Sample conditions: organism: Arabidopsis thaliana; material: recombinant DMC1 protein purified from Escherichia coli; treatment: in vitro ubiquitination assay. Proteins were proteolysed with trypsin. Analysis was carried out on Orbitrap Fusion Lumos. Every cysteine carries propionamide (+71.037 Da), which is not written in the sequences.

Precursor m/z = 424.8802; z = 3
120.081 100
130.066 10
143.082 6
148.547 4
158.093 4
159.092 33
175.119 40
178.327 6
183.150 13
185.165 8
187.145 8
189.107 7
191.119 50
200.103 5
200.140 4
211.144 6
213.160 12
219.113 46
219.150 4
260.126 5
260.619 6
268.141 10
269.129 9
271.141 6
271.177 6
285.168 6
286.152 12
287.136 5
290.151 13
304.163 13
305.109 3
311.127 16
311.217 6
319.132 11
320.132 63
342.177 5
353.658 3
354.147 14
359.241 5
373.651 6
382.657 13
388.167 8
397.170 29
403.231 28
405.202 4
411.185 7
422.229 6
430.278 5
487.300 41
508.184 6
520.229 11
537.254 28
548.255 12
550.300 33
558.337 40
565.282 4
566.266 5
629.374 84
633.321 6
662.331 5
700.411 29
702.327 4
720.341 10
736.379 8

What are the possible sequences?
QRHDWFVER
Reliability: 99%
Runners-up: none

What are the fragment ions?
| m/z | ion |
|---|---|
| 120.081 | imm(F) |
| 175.119 | y1 |
| 550.300 | y4 |
| 159.092 | imm(W) |
| 403.231 | y3 |
| 537.254 | b4 |
| 304.163 | y2 |
| 548.255 | int. DWFV |
| 286.152 | y2-H2O |
| 520.229 | b4-NH3 |
| 268.141 | b2-NH3 |
| 269.129 | b4^2 |
| 736.379 | y5 |
| 285.168 | b2 |
| 422.229 | b3 |
| 260.619 | b4-NH3^2 |
| 287.136 | y2-NH3 |
| 260.126 | b4-H2O^2 |
| 405.202 | b3-NH3 |
| 158.093 | y1-NH3 |
| 353.658 | b5-NH3^2 |
Likely also present: FAAAGAAIR (2+), giving b2 219.113, b3 290.151, y3 359.241, y4 430.278, y5 487.300, y6 558.337, y7 629.374, y8 700.411